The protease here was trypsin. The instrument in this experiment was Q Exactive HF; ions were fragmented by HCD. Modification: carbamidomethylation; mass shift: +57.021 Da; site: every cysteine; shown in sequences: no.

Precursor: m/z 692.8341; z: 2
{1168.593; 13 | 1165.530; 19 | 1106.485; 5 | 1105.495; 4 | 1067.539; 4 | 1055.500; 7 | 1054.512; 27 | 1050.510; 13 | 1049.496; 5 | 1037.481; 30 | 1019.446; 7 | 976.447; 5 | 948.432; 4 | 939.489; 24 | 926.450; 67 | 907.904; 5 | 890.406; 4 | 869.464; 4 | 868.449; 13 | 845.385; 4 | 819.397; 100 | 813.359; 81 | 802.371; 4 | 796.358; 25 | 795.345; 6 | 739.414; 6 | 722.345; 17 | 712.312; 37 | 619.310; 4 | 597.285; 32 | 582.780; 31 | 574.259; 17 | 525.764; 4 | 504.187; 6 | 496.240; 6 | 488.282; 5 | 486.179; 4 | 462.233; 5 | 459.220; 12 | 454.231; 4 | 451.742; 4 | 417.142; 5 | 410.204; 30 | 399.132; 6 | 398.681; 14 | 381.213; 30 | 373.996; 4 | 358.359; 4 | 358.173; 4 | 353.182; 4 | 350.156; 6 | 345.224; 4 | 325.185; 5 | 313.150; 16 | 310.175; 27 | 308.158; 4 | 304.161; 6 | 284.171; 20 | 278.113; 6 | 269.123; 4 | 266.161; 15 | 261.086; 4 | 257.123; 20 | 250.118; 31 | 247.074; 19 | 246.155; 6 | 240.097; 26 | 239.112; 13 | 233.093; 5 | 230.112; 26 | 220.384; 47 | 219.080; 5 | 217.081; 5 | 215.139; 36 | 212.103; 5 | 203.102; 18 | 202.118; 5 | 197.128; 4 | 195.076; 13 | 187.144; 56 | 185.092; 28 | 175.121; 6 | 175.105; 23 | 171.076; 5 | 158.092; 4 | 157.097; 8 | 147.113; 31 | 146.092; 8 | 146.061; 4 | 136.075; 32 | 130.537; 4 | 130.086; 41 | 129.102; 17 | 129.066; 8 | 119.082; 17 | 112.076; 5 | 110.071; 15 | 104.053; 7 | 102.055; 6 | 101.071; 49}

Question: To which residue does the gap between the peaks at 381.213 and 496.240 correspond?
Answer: Peak-to-peak difference 115.027; matches aspartate (D), residue mass 115.027.

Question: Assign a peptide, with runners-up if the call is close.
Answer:
#1 TTQQLTDTDAYK [0.99]

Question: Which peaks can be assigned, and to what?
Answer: imm(Q) (101.071); y1-H2O (129.102); y1-NH3 (130.086); imm(Y) (136.075); y1 (147.113); a2 (175.105); b2-H2O (185.092); b2 (203.102); y2 (310.175); b3-H2O (313.150); int(TQQ) (358.173); y3 (381.213); b4 (459.220); y4 (496.240); y10-H2O(2+) (582.780); y5 (597.285); y6 (712.312); y7-H2O (795.345); y7 (813.359); y8 (926.450); y9-NH3 (1037.481); y9 (1054.512); y10-NH3 (1165.530)
Probable second peptide in the scan: TLTQAEVNEIHK (2+, m/z 691.87): b2 (215.139); y2 (284.171); y6 (739.414); y7 (868.449); y8 (939.489); y10 (1168.593)